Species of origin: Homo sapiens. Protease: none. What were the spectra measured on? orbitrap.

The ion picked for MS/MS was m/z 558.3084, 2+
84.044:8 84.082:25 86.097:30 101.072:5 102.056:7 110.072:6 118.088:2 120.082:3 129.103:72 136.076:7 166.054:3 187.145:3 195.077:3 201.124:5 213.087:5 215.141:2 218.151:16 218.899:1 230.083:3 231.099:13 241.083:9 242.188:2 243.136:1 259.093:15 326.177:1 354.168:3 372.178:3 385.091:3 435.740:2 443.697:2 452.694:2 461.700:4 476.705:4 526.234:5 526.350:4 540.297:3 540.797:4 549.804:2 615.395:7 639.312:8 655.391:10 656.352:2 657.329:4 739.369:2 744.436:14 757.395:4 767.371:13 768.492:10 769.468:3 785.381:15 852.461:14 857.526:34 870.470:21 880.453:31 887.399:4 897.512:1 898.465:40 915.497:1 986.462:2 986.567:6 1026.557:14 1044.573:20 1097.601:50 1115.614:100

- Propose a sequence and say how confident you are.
  EEIERQLKA (0.99)

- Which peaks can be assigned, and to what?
  - y2, 218.151
- y5, 615.395
- y6, 744.436
- y7, 857.526
- y8, 986.567
- b2, 259.093
- b3, 372.178
- b6, 785.381
- b7, 898.465
- b8, 1026.557
- y2-NH3, 201.124
- b2-H2O, 241.083
- b3-H2O, 354.168
- b5-H2O, 639.312
- b6-H2O, 767.371
- b7-H2O, 880.453
- a1, 102.056
- a2, 231.099
- a7, 870.470
- parent, 1115.614
- int EI-CO, 215.141
- int LK, 242.188
- int EI, 243.136
- int RQLK, 526.350
- immonium E-H2O, 84.044
- immonium K-NH3, 84.082
- immonium L/I, 86.097
- immonium Q, 101.072

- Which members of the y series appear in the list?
  y2, y5, y6, y7 and y8.

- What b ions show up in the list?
  b2, b3, b6, b7 and b8.

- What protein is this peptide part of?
  Charged multivesicular body protein 2b (CHMP2B, Q9UQN3), residues 201 to 209.

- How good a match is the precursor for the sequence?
  The calculated m/z is 558.3064, so the error is +3.6 ppm.